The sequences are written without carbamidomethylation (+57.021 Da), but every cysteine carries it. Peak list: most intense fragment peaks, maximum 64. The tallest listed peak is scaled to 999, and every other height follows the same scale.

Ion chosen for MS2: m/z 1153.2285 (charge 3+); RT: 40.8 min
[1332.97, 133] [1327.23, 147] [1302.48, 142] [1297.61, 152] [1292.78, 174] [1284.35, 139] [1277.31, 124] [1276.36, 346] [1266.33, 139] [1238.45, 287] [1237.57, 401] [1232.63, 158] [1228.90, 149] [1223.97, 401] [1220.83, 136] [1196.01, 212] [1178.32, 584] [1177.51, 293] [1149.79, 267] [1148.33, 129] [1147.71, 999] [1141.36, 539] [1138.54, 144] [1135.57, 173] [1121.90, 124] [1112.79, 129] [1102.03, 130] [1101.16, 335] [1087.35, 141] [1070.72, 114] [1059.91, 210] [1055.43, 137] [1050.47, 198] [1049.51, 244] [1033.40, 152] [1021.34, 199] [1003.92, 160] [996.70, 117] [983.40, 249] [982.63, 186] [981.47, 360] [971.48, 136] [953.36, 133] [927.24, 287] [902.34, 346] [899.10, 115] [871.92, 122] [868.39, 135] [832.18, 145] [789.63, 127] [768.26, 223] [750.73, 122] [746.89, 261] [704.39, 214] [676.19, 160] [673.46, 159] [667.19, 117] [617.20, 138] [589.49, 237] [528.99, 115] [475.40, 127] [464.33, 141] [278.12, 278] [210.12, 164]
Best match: FRCPEVLFQPAFIGMEGAGIHETTYQSIMK
Conf.: 99%
Other possibilities: -
Molecular formula: C156H237N39O44S3
Calculated monoisotopic mass: 3456.6669 Da
Error: -0.9 ppm
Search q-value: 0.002
Source protein: Actin (act-5, O45815)
Measured neutral mass: 3456.664 Da
Stretches of unproven order: F1-C3, P4-L7, P10-A11, G14-A18, G19-I20, H21-E22, T23-I28, M29-K30
Marked peaks:
m/z 278.12: y2
m/z 971.48: y8
m/z 1237.57: y10
m/z 704.39: y12 2+
m/z 927.24: y17 2+
m/z 983.40: y18 2+
m/z 1141.36: y21 2+
m/z 464.33: b3
m/z 902.34: b7
m/z 1049.51: b8
m/z 1177.51: b9
m/z 589.49: b9 2+
m/z 673.46: b11 2+
m/z 746.89: b12 2+
m/z 981.47: b17-H2O 2+
m/z 1050.47: b8 isotope
m/z 1238.45: y10 isotope

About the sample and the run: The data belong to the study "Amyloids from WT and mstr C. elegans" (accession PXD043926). Organism of origin: Caenorhabditis elegans. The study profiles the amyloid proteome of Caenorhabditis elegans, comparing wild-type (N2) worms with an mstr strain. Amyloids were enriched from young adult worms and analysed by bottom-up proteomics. The sample: strain: N2; genotype: wild type; material: whole worms; time: young adult; extract: amyloid enrichment (water-recovered, NaCl-precipitated insoluble fraction). The sample was digested using trypsin. Measured on Orbitrap Fusion Lumos (HCD). Fragments were measured at unit resolution, so match them within 0.5 m/z.